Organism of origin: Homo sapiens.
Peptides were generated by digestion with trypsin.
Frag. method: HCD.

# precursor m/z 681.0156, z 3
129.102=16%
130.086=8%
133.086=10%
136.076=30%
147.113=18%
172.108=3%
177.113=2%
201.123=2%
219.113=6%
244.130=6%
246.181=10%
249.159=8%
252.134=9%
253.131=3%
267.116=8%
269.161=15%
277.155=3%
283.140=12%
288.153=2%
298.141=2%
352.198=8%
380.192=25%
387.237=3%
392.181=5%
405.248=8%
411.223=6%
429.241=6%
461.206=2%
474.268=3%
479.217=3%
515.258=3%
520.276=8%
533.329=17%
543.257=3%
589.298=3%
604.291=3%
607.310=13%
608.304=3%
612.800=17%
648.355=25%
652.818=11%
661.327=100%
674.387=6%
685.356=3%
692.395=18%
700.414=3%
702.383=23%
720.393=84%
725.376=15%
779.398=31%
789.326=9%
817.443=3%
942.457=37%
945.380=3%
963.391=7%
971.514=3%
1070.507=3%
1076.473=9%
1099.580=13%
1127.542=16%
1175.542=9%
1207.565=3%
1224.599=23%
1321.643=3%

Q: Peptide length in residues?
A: 18 amino acid residues.

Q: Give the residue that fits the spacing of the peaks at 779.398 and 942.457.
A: A gap of 163.059 fits tyrosine (Y), residue mass 163.063.

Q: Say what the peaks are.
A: 129.102 -> y(1)-18, 130.086 -> y(1)-17, 136.076 -> immonium Y, 147.113 -> y(1), 201.123 -> SI internal, 246.181 -> y(2), 249.159 -> YL-28 internal, 252.134 -> PPG internal, 277.155 -> YL internal, 283.140 -> PGQ internal, 288.153 -> SSL internal, 380.192 -> PPGQ internal, 387.237 -> b(3)-18, 392.181 -> YLD internal, 405.248 -> b(3), 479.217 -> YLDS internal, 520.276 -> b(4), 533.329 -> y(5), 543.257 -> PPGQY internal, 589.298 -> b(5)-18, 604.291 -> y(11)-17^2+, 607.310 -> b(5), 612.800 -> y(11)^2+, 648.355 -> y(6), 652.818 -> y(12)-17^2+, 661.327 -> y(12)^2+, 692.395 -> a(6), 702.383 -> b(6)-18, 720.393 -> b(6), 779.398 -> y(7), 817.443 -> b(7), 942.457 -> y(8), 971.514 -> b(9), 1070.507 -> y(9), 1099.580 -> b(10), 1127.542 -> y(10), 1207.565 -> y(11)-17, 1224.599 -> y(11), 1321.643 -> y(12)

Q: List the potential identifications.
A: KYLDSIPPGQYMDSSLVK, 0.99

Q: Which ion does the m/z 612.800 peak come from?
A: Identity of m/z 612.800: y(11)^2+ - the last 11 residues (PGQYMDSSLVK), charge 2+.

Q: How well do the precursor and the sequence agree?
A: Error in ppm: +0.6 (calculated m/z 681.0152).

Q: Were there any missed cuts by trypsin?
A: It contains 1, located after K1.